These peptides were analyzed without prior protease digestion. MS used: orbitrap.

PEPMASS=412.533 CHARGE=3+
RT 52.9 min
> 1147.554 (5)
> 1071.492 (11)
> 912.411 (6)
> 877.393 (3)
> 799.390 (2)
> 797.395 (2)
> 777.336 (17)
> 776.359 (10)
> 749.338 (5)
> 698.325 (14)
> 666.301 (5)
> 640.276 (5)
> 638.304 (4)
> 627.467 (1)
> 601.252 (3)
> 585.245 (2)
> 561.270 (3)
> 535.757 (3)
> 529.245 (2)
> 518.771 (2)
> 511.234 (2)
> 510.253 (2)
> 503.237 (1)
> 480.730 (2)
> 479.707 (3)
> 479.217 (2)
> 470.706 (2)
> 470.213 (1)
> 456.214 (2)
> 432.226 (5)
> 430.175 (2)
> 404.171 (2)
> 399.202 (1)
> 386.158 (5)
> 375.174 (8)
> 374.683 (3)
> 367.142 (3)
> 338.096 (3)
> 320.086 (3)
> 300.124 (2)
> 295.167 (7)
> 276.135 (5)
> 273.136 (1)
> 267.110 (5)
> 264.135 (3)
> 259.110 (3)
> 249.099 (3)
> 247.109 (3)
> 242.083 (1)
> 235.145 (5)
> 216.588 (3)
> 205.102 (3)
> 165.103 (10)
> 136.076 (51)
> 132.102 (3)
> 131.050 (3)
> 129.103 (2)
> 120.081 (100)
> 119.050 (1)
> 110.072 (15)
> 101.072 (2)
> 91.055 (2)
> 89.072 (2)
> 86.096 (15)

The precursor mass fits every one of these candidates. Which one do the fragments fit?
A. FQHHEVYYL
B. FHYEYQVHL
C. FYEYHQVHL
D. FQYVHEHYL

Answer: D (FQYVHEHYL). How many b and y ions match? 4 for A, 1 for B, 1 for C and 9 for D.

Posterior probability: 99%
Assigned peaks:
mz,ion
132.102,y1+ +L
295.167,y2+ +Y
432.226,y3+ +H
561.270,y4+ +E
698.325,y5+ +H
797.395,y6+ +V
399.202,y6++
480.730,y7++ +Y
276.135,b2+ +FQ
1071.492,y8-NH3+
535.757,y8-H2O++
259.110,b2-NH3+
249.099,int. HE-H2O
267.110,int. HE
386.158,int. HEH-H2O
404.171,int. HEH
430.175,int. EHY
503.237,int. VHEH
529.245,int. YVHE
86.096,L/I immonium
101.072,Q immonium
110.072,H immonium
120.081,F immonium
136.076,Y immonium